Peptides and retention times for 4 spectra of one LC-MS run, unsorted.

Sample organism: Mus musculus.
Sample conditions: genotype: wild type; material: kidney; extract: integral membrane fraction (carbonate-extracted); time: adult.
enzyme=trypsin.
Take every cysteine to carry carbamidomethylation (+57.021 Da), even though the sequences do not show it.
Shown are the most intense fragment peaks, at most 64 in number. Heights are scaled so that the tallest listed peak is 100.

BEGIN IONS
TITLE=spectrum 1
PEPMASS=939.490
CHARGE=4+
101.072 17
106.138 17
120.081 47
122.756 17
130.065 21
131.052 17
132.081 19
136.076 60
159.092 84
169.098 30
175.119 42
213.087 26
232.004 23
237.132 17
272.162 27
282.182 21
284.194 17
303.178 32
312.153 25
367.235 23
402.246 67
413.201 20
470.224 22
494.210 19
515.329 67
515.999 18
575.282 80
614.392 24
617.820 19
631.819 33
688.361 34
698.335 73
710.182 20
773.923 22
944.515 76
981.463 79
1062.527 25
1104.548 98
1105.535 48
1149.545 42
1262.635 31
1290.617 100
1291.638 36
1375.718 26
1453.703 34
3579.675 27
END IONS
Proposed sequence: DPVTGDLPWPALLLGLTIVSGWYWCSDQVIVQR (very high)
Identified fragments: 101.072: immonium Q; 136.076: immonium Y; 159.092: immonium W; 169.098: internal-PA; 175.119: y1; 213.087: b2; 272.162: internal-GLT; 282.182: internal-PAL; 284.194: internal-LLG; 303.178: y2; 312.153: b3; 402.246: y3; 413.201: b4; 470.224: b5; 515.329: y4; 614.392: y5; 698.335: b7; 944.515: y8; 981.463: b9; 1104.548: y9; 1105.535: y18 2+; 1149.545: b11; 1262.635: b12; 1290.617: y10; 1375.718: b13; 1453.703: y11
tR = 154.4 min

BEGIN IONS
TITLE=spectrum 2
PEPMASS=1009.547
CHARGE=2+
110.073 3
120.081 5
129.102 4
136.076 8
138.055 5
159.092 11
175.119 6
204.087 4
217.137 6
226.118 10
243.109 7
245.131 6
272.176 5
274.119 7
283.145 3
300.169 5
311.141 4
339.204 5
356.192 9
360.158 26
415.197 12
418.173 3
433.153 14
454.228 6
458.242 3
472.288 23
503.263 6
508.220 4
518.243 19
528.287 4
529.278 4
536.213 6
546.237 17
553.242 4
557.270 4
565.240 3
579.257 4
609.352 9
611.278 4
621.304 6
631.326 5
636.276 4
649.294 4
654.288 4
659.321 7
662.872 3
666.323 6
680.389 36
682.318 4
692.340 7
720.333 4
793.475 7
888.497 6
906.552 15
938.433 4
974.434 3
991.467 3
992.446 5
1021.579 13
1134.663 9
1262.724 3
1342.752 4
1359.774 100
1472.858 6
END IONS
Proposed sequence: IMDWLPQIDLLAHPSIR (very high)
Identified fragments: 110.073: immonium H; 159.092: immonium W; 175.119: y1; 217.137: a2; 226.118: internal-PQ; 245.131: b2; 272.176: internal-WL-CO; 300.169: internal-WL; 339.204: internal-LPQ; 360.158: b3; 415.197: internal-DWL; 433.153: internal-MDW; 454.228: internal-PQID; 472.288: y4; 518.243: a4; 546.237: b4; 609.352: y5; 631.326: a5; 659.321: b5; 680.389: y6; 793.475: y7; 906.552: y8; 1021.579: y9; 1134.663: y10; 1262.724: y11; 1342.752: y12-NH3; 1359.774: y12; 1472.858: y13
tR = 136.8 min

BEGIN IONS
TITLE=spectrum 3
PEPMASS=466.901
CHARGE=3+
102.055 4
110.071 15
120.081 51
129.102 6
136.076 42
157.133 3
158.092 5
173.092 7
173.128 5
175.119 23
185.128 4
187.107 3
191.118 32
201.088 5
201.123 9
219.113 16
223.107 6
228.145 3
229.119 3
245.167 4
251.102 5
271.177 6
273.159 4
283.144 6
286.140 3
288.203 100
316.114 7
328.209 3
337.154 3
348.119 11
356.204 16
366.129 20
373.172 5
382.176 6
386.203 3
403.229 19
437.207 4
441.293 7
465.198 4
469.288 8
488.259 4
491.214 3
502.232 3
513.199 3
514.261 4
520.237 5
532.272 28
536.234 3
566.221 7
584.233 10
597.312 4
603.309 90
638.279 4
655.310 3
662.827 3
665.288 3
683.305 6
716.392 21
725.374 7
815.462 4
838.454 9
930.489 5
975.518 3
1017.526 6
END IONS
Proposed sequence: AFYSDVIAEDLR (very high)
Identified fragments: 102.055: immonium E; 120.081: immonium F; 136.076: immonium Y; 157.133: internal-IA-CO; 158.092: y1-NH3; 173.092: internal-AE-CO; 175.119: y1; 185.128: internal-IA; 191.118: a2; 201.088: internal-AE; 201.123: internal-DL-CO; 219.113: b2; 223.107: internal-YS-CO; 229.119: internal-DL; 251.102: internal-YS; 271.177: y2-NH3; 288.203: y2; 316.114: internal-AED; 348.119: internal-YSD-H2O; 366.129: internal-YSD; 382.176: b3; 386.203: y3-NH3; 403.229: y3; 465.198: internal-YSDV; 513.199: internal-FYSD; 514.261: y4-H2O; 532.272: y4; 566.221: b5-H2O; 584.233: b5; 603.309: y5; 655.310: a6; 665.288: b6-H2O; 683.305: b6; 716.392: y6; 815.462: y7; 930.489: y8; 1017.526: y9
tR = 112.3 min

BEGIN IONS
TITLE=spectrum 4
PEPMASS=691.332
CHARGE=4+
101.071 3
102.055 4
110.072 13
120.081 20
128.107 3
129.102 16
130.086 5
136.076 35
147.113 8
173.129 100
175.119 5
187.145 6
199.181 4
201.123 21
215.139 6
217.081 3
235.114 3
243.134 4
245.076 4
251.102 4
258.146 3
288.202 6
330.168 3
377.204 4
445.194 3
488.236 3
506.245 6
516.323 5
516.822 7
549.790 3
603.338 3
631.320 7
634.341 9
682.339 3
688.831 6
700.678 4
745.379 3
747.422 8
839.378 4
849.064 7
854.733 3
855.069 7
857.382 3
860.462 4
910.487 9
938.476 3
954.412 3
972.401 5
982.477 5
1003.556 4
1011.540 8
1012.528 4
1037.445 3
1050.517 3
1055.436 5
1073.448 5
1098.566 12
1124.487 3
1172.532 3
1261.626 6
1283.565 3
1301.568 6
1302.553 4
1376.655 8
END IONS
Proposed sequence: SLEDFAHSGIDTIDYSTYLKETEK (very high)
Identified fragments: 102.055: immonium E; 110.072: immonium H; 120.081: immonium F; 129.102: y1-H2O; 130.086: y1-NH3; 136.076: immonium Y; 147.113: y1; 173.129: a2; 187.145: internal-TI-CO; 201.123: b2; 215.139: internal-TI; 217.081: internal-DT; 243.134: internal-LE; 245.076: internal-ED; 251.102: internal-YS; 258.146: y2-H2O; 330.168: b3; 377.204: y3; 445.194: b4; 488.236: y4-H2O; 506.245: y4; 549.790: y9 2+; 631.320: y10 2+; 634.341: y5; 688.831: y11 2+; 700.678: y18 3+; 745.379: y12 2+; 747.422: y6; 854.733: y22 3+; 855.069: y22 3+ iso1; 910.487: y7; 938.476: y16 2+; 1011.540: y8; 1050.517: y18 2+; 1098.566: y9; 1172.532: b11; 1261.626: y10; 1376.655: y11
tR = 121.9 min